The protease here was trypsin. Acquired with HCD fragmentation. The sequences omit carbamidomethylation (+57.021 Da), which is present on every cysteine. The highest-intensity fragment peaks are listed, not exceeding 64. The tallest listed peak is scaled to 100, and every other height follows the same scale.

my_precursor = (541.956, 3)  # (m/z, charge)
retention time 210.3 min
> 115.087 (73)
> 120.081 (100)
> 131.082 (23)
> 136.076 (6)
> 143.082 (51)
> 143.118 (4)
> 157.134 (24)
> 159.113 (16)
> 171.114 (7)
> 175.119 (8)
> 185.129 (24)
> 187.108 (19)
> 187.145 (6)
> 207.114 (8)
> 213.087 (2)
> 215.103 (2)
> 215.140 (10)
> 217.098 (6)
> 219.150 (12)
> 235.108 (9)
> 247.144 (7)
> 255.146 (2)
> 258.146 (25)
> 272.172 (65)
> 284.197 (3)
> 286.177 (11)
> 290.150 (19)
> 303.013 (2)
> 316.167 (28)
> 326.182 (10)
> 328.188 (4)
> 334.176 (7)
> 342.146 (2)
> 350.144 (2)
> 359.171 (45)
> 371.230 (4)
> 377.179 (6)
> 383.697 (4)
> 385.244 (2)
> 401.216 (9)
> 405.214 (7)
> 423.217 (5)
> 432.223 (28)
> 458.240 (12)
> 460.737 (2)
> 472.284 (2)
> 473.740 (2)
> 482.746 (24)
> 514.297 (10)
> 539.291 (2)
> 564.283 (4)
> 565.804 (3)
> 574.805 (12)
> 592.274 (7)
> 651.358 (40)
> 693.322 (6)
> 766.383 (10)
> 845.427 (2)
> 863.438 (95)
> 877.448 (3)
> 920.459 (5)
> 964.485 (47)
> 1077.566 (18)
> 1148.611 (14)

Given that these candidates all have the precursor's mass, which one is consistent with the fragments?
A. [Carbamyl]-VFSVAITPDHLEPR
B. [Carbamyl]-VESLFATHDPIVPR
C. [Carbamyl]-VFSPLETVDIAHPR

Best fit: A
Looking at matched b and y ions, we get 19 for A, 3 for B and 5 for C.

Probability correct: 99%
Peak annotations:
y(1): 175.119
y(2): 272.172
y(3): 401.216
y(4): 514.297
y(5): 651.358
y(5)²⁺: 326.182
y(6): 766.383
y(6)²⁺: 383.697
y(7): 863.438
y(7)²⁺: 432.223
y(8): 964.485
y(8)²⁺: 482.746
y(9): 1077.566
y(9)²⁺: 539.291
y(10): 1148.611
y(10)²⁺: 574.805
b(1): 143.082
b(2): 290.150
b(3): 377.179
y(2)-NH3: 255.146
y(7)-H2O: 845.427
y(7)-H2O²⁺: 423.217
y(8)-H2O²⁺: 473.740
y(10)-H2O²⁺: 565.804
b(3)-H2O: 359.171
b(4)-H2O: 458.240
a(1): 115.087
internal-VA-CO: 143.118
internal-AI-CO: 157.134
internal-SV-CO: 159.113
internal-VA: 171.114
internal-AI: 185.129
internal-SV: 187.108
internal-IT-CO: 187.145
internal-FS-CO: 207.114
internal-PD: 213.087
internal-IT: 215.140
internal-FS-H2O: 217.098
internal-FS: 235.108
internal-SVA: 258.146
internal-VAI: 284.197
internal-AIT: 286.177
internal-FSV-H2O: 316.167
internal-FSV: 334.176
internal-PDH: 350.144
internal-SVAI: 371.230
internal-VAIT: 385.244
internal-FSVA: 405.214
internal-PDHLE: 592.274
F immonium: 120.081